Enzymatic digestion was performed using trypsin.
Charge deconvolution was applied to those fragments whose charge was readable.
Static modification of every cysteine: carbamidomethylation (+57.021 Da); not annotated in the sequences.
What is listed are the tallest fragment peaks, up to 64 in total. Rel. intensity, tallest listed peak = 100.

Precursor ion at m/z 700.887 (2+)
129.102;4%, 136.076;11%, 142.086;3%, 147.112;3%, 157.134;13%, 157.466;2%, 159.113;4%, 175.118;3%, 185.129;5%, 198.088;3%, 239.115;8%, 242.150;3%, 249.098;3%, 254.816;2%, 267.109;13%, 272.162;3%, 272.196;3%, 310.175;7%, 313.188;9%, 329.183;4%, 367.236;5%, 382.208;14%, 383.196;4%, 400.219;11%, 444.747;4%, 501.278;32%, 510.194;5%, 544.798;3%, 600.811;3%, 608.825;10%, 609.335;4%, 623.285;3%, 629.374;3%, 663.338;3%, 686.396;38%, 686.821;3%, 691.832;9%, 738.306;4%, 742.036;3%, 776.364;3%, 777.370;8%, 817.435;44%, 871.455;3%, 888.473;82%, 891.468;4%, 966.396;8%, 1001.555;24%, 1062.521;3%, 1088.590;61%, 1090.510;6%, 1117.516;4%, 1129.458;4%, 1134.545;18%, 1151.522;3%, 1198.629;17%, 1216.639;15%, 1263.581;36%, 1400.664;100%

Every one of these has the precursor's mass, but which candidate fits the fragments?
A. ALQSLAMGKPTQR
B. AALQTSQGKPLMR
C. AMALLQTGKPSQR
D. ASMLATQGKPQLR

Answer: A
b and y ions with a match: 14 for A, 1 for B, 1 for C and 2 for D.

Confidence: 0.99
Ion assignments: 888.473 y8, 1088.590 y10, 817.435 y7, 686.396 y6, 501.278 y4, 1001.555 y9, 1198.629 y11-H2O, 1216.639 y11, 382.208 b4-H2O, 157.134 a2, 400.219 b4, 608.825 y11²⁺, 313.188 b3, 185.129 b2, 383.196 b4-NH3, 329.183 int. LQS, 629.374 y5, 871.455 y8-NH3, 544.798 y10²⁺, 242.150 int. LQ, 272.162 int. SLA, 175.118 y1